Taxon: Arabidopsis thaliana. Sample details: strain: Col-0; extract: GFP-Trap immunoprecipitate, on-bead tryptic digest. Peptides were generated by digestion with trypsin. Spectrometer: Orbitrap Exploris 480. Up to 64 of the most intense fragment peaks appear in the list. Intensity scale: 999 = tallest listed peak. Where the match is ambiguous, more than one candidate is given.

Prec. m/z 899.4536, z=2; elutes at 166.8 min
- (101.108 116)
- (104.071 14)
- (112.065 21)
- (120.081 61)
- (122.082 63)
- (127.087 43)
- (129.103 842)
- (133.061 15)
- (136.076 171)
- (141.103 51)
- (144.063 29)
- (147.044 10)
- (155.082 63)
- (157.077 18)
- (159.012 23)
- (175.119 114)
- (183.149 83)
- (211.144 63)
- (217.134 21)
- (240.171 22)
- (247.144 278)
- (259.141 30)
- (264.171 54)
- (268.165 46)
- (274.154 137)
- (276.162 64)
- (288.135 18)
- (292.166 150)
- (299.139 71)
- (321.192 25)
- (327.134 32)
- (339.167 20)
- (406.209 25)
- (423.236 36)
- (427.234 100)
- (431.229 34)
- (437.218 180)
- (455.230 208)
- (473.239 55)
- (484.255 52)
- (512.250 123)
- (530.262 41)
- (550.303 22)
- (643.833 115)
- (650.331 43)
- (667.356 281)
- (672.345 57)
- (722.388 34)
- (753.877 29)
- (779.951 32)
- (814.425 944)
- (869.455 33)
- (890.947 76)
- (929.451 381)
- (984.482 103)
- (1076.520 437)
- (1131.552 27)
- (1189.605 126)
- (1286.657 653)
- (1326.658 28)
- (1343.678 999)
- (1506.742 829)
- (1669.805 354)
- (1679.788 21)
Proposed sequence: KYYGPLFDFPFFTR (99%)
Chemical formula: C92H120N18O20; Precursor mass error: +0.0 ppm; Matched intensity: 82%; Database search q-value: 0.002; Precursor neutral mass: 1796.893 Da; Order not shown by the fragments: P10-F11, F12-T13
Annotated peaks: 101.108 a1 | 120.081 imm. F | 127.087 internal GP-CO | 136.076 imm. Y | 155.082 internal GP | 175.119 y1 | 183.149 internal PL-CO | 211.144 internal PL | 259.141 y2-NH3 | 264.171 a2 | 268.165 internal GPL | 274.154 b2-H2O | 292.166 b2 | 299.139 internal YY-CO | 327.134 internal YY | 406.209 y3-NH3 | 423.236 y3 | 427.234 a3 | 431.229 internal YGPL | 437.218 b3-H2O | 455.230 b3 | 473.239 internal PLFD | 484.255 a4 | 512.250 b4 | 643.833 y10++ | 650.331 y5-NH3 | 667.356 y5 | 672.345 y11++ | 722.388 b6 | 753.877 y12++ | 814.425 y6 | 869.455 b7 | 890.947 precursor-NH3++ | 929.451 y7 | 984.482 b8 | 1076.520 y8 | 1131.552 b9 | 1189.605 y9 | 1286.657 y10 | 1326.658 y11-NH3 | 1343.678 y11 | 1506.742 y12 | 1669.805 y13